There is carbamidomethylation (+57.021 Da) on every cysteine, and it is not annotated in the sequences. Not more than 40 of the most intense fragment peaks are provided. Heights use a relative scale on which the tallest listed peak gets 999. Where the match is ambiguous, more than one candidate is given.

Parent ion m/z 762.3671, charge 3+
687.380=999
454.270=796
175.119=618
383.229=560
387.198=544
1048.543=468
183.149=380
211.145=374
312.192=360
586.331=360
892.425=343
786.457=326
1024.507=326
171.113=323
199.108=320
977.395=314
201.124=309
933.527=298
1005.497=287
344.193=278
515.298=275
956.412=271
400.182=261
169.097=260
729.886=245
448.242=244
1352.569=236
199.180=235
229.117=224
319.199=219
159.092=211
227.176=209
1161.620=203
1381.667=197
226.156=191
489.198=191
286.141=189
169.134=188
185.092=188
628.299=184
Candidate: KPTADDSM(+15.99)DFLDFVTAKPDR
Confidence in the match: 0.99
Alternative assignments: nothing close
Mods: oxidation on M8
Monoisotopic mass: 2284.0682 Da
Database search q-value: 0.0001
From protein: Nucleolar protein 16 (CELE_F49E2.5, A0A4V0IKJ7)
Protein positions: 448-467
Measured neutral mass: 2284.079 Da
Fragment annotation:
687.380=999 "y6"
454.270=796 "?"
175.119=618 "y1"
383.229=560 "?"
387.198=544 "y3"
1048.543=468 "y9"
183.149=380 "?"
211.145=374 "?"
312.192=360 "?"
586.331=360 "y5"
892.425=343 "?"
786.457=326 "?"
1024.507=326 "?"
171.113=323 "internal PT-CO"
199.108=320 "internal PT"
977.395=314 "b9"
201.124=309 "internal VT"
933.527=298 "y8"
1005.497=287 "?"
344.193=278 "y6 2+"
515.298=275 "y4"
956.412=271 "?"
400.182=261 "?"
169.097=260 "?"
729.886=245 "?"
448.242=244 "?"
1352.569=236 "b12"
199.180=235 "?"
229.117=224 "internal LD"
319.199=219 "?"
159.092=211 "?"
227.176=209 "?"
1161.620=203 "y10"
1381.667=197 "?"
226.156=191 "b2"
489.198=191 "b9 2+"
286.141=189 "?"
169.134=188 "?"
185.092=188 "?"
628.299=184 "b6"

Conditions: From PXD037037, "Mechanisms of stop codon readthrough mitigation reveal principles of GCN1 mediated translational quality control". The study's record names Caenorhabditis elegans and Homo sapiens. The proteins underwent trypsin digestion. Spectra from Q Exactive HF, fragmentation method HCD.